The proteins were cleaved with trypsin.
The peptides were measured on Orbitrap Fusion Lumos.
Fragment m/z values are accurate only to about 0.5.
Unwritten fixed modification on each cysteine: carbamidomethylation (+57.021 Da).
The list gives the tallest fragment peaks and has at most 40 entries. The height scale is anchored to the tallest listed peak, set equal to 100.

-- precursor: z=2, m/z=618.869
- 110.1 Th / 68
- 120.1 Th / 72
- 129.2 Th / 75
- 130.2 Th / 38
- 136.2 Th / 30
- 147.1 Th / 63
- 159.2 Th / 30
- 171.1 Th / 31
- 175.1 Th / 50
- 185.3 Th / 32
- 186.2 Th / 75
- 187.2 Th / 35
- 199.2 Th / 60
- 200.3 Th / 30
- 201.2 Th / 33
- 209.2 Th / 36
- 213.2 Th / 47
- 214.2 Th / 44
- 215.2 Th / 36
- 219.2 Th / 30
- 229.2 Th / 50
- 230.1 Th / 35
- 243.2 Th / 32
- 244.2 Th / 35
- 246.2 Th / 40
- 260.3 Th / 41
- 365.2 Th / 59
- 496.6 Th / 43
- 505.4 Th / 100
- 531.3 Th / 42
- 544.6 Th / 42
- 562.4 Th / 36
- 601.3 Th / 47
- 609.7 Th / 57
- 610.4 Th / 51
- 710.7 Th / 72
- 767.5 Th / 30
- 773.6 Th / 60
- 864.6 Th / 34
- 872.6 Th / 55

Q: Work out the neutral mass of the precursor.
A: Neutral mass = 2 × (m/z − 1.00728) = 1235.723 Da.

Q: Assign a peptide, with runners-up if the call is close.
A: LNHVEIGTILK
Reliability: near certain
Other possibilities: nothing close

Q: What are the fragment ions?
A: 110.1 is H immonium, 147.1 is y1, 260.3 is y2, 365.2 is b3, 505.4 is y9 2+, 531.3 is y5, 562.4 is y10 2+, 609.7 is parent-H2O 2+, 773.6 is y7, 864.6 is b8, 872.6 is y8

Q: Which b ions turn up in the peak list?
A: b3 and b8.

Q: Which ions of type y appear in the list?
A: y1, y2, y5, y7, y8, y9 and y10.

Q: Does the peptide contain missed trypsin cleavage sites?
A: The peptide contains none.

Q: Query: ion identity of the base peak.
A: mz=505.4; ion=y9 2+; description=the last 9 residues (HVEIGTILK), charge 2+